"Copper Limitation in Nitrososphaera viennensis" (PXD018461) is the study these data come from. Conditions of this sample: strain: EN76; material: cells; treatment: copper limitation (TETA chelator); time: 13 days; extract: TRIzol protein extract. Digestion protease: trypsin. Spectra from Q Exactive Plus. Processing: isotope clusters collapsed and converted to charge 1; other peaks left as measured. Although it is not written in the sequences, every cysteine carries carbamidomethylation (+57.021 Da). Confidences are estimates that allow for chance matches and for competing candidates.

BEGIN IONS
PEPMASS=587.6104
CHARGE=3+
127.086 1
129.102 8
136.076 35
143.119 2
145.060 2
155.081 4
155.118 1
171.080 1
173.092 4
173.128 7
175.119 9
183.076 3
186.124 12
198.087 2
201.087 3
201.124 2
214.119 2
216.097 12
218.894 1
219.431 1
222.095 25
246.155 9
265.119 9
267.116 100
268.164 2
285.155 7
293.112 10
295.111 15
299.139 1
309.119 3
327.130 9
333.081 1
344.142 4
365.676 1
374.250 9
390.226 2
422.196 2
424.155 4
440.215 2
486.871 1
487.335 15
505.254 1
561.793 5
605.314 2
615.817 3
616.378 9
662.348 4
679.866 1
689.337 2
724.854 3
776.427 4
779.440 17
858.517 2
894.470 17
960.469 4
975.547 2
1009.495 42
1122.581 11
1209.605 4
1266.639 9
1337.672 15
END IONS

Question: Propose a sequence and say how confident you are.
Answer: MYEAGSLDDYELKAR, 0.99

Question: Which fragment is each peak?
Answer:
136.076  imm Y
145.060  internal GS
173.092  internal EA-CO
173.128  internal SL-CO
175.119  y1+
183.076  internal EA-H2O
198.087  internal AGS-H2O
201.087  internal EA
201.124  internal SL
216.097  internal AGS
246.155  y2+
265.119  internal YE-CO
267.116  a2+
293.112  internal YE
295.111  b2+
374.250  y3+
390.226  y6++
424.155  b3+
487.335  y4+
505.254  y8++
561.793  y9++
605.314  y10++
616.378  y5+
724.854  y13-H2O++
779.440  y6+
894.470  y7+
1009.495  y8+
1122.581  y9+
1209.605  y10+
1266.639  y11+
1337.672  y12+

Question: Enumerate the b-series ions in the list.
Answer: b2 and b3.